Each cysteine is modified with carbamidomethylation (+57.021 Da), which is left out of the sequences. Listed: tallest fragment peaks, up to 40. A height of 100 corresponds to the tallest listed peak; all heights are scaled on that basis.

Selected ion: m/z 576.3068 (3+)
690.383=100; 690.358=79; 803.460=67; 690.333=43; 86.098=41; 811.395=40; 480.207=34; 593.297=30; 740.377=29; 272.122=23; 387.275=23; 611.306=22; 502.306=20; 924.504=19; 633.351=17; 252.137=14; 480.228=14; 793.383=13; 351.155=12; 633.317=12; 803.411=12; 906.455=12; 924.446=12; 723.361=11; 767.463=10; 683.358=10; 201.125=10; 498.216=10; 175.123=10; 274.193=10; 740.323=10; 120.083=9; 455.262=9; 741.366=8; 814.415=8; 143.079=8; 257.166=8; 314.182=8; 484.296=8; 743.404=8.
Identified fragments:
ion	m/z
y1 +R	175.123
y2 +V	274.193
y3 +L	387.275
y4 +D	502.306
y5 +M	633.351
y6 +G	690.358
y7 +L	803.460
b5	498.216
b6 +I	611.306
b8 +EA	811.395
y2-NH3	257.166
y4-H2O	484.296
b5-H2O	480.207
b6-H2O	593.297
b8-H2O	793.383
b9-H2O	906.455
L/I immonium	86.098
Sequence: EPAAEIEALLGMDLVR
Posterior probability: 99%
Mods: none
Chemical formula: C75H127N19O25S
Error: +0.8 ppm
Explained intensity: 53%
Cleavages seen: 10 of 15
From protein: Secernin-1 (SCRN1, Q12765)
Residues: 99-114
Organism: Homo sapiens
Neutral mass: 1725.899 Da
Stretches of unproven order: E1-E5, E7-A8

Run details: The sample comes from Homo sapiens. Deep one-shot shotgun proteome profiling of an adult human dermal fibroblast cell line using a two-meter monolithic silica C18 capillary column without prefractionation. Triplicate measurements were merged to build a customised protein database for a project on iPS cells. Protease for the digest: trypsin. Mass spectrometer used: TripleTOF 5600.